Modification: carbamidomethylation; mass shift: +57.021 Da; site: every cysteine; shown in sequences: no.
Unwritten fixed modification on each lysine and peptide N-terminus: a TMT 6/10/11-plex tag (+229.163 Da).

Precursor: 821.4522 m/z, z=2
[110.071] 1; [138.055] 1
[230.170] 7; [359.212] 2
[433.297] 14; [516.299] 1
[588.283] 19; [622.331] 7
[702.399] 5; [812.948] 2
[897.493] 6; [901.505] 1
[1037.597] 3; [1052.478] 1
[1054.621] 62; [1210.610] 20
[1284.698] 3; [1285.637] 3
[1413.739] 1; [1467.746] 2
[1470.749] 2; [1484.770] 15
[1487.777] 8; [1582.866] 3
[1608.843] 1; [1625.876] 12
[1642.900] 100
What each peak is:
| m/z | ion |
|---|---|
| 230.170 | intact tag |
| 359.212 | b1 |
| 433.297 | y2 |
| 588.283 | b3 |
| 622.331 | int. PVRGPD |
| 702.399 | y5 |
| 1037.597 | y8-NH3 |
| 1054.621 | y8 |
Sequence: ENDPVRGPDGK
Confidence: 90%
Runners-up: none close
Formula: C64[13C]8H118N18[15N]2O23; Calculated monoisotopic mass: 1640.8888 Da; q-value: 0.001; Protein: Serine protease inhibitor Kazal-type 5 (SPINK5, Q9NQ38); Taxon: Homo sapiens; Observed mass: 1640.890 Da

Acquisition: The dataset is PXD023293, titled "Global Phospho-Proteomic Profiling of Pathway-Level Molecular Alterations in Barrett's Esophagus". Organism of origin: Homo sapiens. Experimental condition: material: esophageal biopsy; multiplexed: Barrett's esophagus, paired adjacent normal and non-Barrett's control biopsies. The digestion used trypsin. Recorded on Q Exactive HF-X. Peaks come from MaxQuant's processed lists, in which most multiply charged fragments are given as 1+.